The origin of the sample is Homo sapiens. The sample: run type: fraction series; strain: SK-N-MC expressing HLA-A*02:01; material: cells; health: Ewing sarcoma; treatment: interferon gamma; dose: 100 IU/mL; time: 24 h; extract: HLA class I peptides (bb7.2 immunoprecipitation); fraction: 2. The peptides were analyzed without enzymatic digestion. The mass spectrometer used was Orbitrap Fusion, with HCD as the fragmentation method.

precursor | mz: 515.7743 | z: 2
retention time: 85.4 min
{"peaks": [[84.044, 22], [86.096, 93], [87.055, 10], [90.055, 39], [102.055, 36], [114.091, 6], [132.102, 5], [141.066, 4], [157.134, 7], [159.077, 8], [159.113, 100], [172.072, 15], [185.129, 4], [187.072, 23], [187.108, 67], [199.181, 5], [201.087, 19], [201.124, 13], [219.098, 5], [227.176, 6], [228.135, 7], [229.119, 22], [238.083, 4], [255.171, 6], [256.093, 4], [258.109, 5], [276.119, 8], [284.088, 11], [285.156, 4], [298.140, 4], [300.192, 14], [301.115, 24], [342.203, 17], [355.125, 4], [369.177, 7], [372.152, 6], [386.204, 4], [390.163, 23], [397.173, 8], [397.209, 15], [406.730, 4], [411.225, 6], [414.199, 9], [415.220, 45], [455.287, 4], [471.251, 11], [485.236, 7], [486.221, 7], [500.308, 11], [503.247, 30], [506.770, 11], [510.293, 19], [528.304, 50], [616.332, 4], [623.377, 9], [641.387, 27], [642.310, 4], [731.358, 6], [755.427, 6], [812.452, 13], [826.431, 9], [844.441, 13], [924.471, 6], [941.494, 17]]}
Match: SVIDIINGEA
Assignment confidence: 0.99
Not ruled out: none
Modifications: none; Theoretical neutral mass: 1029.5342 Da; Protein match: COP9 signalosome complex subunit 6 (COPS6, Q7L5N1); Protein's organism: Homo sapiens; Measured neutral mass: 1029.534 Da; Order not fixed by the main ion series: S1-V2
Interpreted peaks: 90.06 is y(1) | 219.10 is y(2) | 276.12 is y(3) | 390.16 is y(4) | 503.25 is y(5) | 616.33 is y(6) | 731.36 is y(7) | 844.44 is y(8) | 187.11 is b(2) | 300.19 is b(3) | 415.22 is b(4) | 528.30 is b(5) | 641.39 is b(6) | 755.43 is b(7) | 812.45 is b(8) | 941.49 is b(9) | 201.09 is y(2)-H2O | 258.11 is y(3)-H2O | 372.15 is y(4)-H2O | 485.24 is y(5)-H2O | 486.22 is y(5)-NH3 | 826.43 is y(8)-H2O | 397.21 is b(4)-H2O | 510.29 is b(5)-H2O | 623.38 is b(6)-H2O | 924.47 is b(9)-NH3 | 159.11 is a(2) | 500.31 is a(5) | 506.77 is precursor-H2O++ | 159.08 is int. GE-CO | 172.07 is int. NG | 187.07 is int. GE | 199.18 is int. II-CO | 201.12 is int. ID-CO | 227.18 is int. II | 228.14 is int. IN | 229.12 is int. ID | 285.16 is int. ING | 301.12 is int. NGE | 342.20 is int. IDI | 414.20 is int. INGE | 455.29 is int. IDII | 84.04 is imm E-H2O | 86.10 is imm L/I | 87.06 is imm N | 102.06 is imm E